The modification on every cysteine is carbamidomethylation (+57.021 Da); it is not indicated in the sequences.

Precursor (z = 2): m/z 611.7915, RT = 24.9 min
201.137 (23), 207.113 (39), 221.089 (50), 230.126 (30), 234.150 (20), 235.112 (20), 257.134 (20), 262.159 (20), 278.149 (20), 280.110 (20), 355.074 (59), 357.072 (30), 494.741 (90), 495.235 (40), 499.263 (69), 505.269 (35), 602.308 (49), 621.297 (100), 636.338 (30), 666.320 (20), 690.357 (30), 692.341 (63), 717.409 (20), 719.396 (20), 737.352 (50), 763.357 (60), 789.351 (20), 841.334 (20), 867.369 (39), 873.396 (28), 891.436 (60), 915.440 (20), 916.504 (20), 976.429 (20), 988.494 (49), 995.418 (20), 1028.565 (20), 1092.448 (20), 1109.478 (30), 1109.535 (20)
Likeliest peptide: SFPQAASTSGNR (good, 90%)
Mods: none
Chemical formula: C50H79N17O19
Mass error: -4.4 ppm
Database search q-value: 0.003
Labelled peaks:
| m/z | ion |
|---|---|
| 621.297 | y6 |
| 494.741 | y10^2+ |
| 692.341 | y7 |
| 763.357 | y8 |
| 891.436 | y9 |
| 988.494 | y10 |
| 602.308 | b6 |
| 207.113 | a2 |
| 235.112 | b2 |

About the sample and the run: Species sampled: Oncorhynchus mykiss. The sample: material: posterior intestinal mucosa; treatment: Yersinia ruckeri biotype 2 (A7959-11) bath exposure; time: 3 days post exposure; extract: FASP tryptic digest. Digestion: trypsin. Mass spectrometer: TripleTOF 5600.